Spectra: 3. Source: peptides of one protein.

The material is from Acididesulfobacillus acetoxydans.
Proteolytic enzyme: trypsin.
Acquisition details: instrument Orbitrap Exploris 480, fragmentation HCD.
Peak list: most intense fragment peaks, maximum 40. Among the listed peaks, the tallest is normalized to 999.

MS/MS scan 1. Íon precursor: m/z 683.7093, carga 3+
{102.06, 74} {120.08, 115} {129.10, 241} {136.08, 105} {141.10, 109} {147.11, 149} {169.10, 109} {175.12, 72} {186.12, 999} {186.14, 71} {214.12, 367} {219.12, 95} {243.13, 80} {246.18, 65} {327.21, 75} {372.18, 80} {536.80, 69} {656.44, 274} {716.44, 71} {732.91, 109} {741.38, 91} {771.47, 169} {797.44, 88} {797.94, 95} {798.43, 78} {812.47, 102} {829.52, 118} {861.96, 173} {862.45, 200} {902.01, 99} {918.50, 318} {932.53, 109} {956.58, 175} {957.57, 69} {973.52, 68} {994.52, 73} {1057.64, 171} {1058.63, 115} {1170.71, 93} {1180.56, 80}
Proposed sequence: NVLEEMYLTGKDPSLIVK (99%)
Annotation:
* 102.06 = Imm-E
* 129.10 = y1-18
* 136.08 = Imm-Y
* 147.11 = y1
* 186.12 = a2
* 214.12 = b2
* 243.13 = LE internal
* 246.18 = y2
* 327.21 = b3
* 372.18 = LEE internal
* 656.44 = y6
* 732.91 = y13(2+)
* 771.47 = y7
* 797.44 = y14(2+)
* 797.94 = y14(2+) M+1
* 861.96 = y15(2+)
* 918.50 = y16(2+)
* 956.58 = y9
* 1057.64 = y10
* 1170.71 = y11

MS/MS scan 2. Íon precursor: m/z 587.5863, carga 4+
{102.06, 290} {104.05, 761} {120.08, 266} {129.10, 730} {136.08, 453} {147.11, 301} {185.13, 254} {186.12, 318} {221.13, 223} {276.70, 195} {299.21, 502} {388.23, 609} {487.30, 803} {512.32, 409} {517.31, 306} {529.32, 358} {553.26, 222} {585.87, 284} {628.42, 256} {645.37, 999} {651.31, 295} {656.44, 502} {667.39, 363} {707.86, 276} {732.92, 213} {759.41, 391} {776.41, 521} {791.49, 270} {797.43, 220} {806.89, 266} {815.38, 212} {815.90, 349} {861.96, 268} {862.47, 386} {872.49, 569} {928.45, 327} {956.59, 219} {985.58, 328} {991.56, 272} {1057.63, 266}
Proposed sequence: IGKNVLEEMYLTGKDPSLIVK (99%)
Annotation:
* 102.06 = Imm-E
* 104.05 = Imm-M
* 129.10 = y1-18
* 136.08 = Imm-Y
* 147.11 = y1
* 299.21 = b3
* 512.32 = b5
* 529.32 = y10(2+)
* 585.87 = y11(2+)
* 656.44 = y6
* 667.39 = y12(2+)
* 732.92 = y13(2+)
* 797.43 = y14(2+)
* 861.96 = y15(2+)
* 956.59 = y9
* 1057.63 = y10
Looks chimeric with: KYQPEIILMGATAIGR (3+, m/z 587.67): y5 517.31, y7 645.37, b6 759.41, y8 776.41, b7 872.49, b8 985.58

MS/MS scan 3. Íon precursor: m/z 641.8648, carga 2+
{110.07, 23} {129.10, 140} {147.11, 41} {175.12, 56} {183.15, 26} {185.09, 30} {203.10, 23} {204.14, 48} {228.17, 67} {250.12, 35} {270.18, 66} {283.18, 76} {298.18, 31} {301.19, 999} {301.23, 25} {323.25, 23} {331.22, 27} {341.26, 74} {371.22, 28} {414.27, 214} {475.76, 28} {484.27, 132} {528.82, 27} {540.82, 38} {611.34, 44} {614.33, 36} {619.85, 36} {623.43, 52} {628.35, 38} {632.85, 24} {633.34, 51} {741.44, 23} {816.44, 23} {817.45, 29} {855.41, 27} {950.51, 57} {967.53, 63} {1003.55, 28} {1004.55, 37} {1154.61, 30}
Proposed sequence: TTLPELPAERR (99%)
Annotation:
* 175.12 = y1
* 185.09 = b2-18
* 203.10 = b2
* 298.18 = b3-18
* 331.22 = y2
* 371.22 = y6(2+)
* 475.76 = y8-17(2+)
* 484.27 = y8(2+)
* 540.82 = y9(2+)
* 632.85 = prec-18(2+)
* 741.44 = y6
* 950.51 = y8-17
* 967.53 = y8

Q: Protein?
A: Aspartyl/glutamyl-tRNA(Asn/Gln) amidotransferase subunit B (gatB, A0A8S0WQ50).

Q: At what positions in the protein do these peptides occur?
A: TTLPELPAERR (300-310), IGKNVLEEMYLTGKDPSLIVK (394-414), NVLEEMYLTGKDPSLIVK (397-414).

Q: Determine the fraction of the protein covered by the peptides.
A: The coverage comes to 32 of 482 residues, or 7%.